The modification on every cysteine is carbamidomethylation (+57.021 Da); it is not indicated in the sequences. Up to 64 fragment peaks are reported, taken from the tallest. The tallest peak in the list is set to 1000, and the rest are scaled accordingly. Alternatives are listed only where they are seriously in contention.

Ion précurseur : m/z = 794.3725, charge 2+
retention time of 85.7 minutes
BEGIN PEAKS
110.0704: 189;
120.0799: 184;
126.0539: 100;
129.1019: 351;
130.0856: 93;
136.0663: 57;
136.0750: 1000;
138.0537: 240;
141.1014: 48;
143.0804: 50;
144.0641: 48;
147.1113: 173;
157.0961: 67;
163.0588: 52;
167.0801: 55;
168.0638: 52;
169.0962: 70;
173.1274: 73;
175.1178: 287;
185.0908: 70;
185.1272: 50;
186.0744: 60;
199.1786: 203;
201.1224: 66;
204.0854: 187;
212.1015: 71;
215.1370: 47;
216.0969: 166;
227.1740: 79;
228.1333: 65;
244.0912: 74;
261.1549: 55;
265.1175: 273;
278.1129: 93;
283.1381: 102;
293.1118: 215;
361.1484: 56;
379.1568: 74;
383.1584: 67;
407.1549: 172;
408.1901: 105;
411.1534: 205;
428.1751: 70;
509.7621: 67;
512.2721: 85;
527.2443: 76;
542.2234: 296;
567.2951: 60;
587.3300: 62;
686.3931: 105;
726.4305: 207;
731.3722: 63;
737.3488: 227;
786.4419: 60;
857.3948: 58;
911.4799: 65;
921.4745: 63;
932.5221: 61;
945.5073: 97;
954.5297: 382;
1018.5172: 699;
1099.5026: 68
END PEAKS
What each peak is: 129.1019 is y_1-H2O | 130.0856 is y_1-NH3 | 136.0750 is Imm-Y | 147.1113 is y_1 | 244.0912 is internal-EGG | 261.1549 is y_2 | 265.1175 is a_2 | 278.1129 is internal-GGY | 293.1118 is b_2 | 379.1568 is a_4 | 407.1549 is b_4 | 408.1901 is y_3 | 509.7621 is y_9²⁺ | 512.2721 is internal-PALTE | 737.3488 is y_6 | 921.4745 is y_8 | 1018.5172 is y_9
Best match: YEGGYPALTEVM[Oxidation]NK
Est. probability: 99%
Other candidates: -
Mods: oxidation on M12 | Monoisotopic mass: 1586.7287 Da | Species: Mus musculus | Observed mass: 1586.730 Da | Order not fixed by the main ion series: Y1-E2, A7-L8, T9-V11

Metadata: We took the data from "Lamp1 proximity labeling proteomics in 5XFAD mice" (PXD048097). The specimen is from Mus musculus. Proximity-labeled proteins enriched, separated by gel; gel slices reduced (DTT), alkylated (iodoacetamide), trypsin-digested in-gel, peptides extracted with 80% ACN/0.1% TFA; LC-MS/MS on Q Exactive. Experimental condition: treatment: proximity labeling with Lamp1 bait. enzyme=trypsin. Acquired on Q Exactive with HCD.